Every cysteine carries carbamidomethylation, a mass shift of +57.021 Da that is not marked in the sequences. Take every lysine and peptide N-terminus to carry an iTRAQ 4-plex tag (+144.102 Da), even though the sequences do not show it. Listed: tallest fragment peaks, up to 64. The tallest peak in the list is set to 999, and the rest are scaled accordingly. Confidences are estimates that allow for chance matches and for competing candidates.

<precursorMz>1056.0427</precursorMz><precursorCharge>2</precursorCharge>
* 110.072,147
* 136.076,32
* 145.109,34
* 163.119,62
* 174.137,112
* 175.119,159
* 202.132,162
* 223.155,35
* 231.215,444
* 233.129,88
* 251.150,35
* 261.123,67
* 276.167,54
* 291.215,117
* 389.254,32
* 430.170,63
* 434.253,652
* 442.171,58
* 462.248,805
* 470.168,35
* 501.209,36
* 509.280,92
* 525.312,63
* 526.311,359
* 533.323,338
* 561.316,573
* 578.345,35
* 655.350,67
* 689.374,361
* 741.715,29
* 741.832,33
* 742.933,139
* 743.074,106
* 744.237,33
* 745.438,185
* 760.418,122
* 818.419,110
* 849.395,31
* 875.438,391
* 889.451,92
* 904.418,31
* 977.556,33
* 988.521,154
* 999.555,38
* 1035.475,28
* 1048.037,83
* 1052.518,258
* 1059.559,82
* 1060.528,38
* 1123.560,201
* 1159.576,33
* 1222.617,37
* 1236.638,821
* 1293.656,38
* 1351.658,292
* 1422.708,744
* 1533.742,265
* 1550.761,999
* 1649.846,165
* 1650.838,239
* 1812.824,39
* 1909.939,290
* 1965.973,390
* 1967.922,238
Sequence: GPYVQADLAYAYEHITR - 99%
Explained intensity: 81%
Cleavages seen: 15 of 16
Labelled peaks: 1550.76 y13; 1236.64 y10; 462.25 b3; 1422.71 y12; 434.25 a3; 561.32 b4; 875.44 b7; 689.37 b5; 526.31 y4; 533.32 a4; 1351.66 y11; 1909.94 y16; 1533.74 y13-NH3; 1052.52 y8; 1650.84 y14 iso1; 1123.56 y9; 1649.85 y14; 202.13 b1; 175.12 y1; 988.52 b8; 110.07 H immonium; 760.42 b6; 174.14 a1; 818.42 y6; 509.28 y4-NH3; 889.45 y7; 233.13 PY-CO internal; 1059.56 b9; 655.35 y5; 261.12 PY internal; 430.17 YEH internal; 276.17 y2; 1293.66 b11; 1222.62 b10; 501.21 AYEH internal; 251.15 HI internal; 223.16 HI-CO internal; 145.11 intact tag; 136.08 Y immonium; 389.25 y3; 1035.48 y8-NH3

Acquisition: The sample comes from Neisseria gonorrhoeae. The sample: material: cells; medium: GC agar; time: 20 h growth; extract: whole-cell lysate, tryptic peptides; itraq channels: reference strain ATCC 49226 (114) and three cephalosporin-resistant clinical isolates (115, 116, 117). Proteins were cut into peptides with trypsin. MS used: Q Exactive.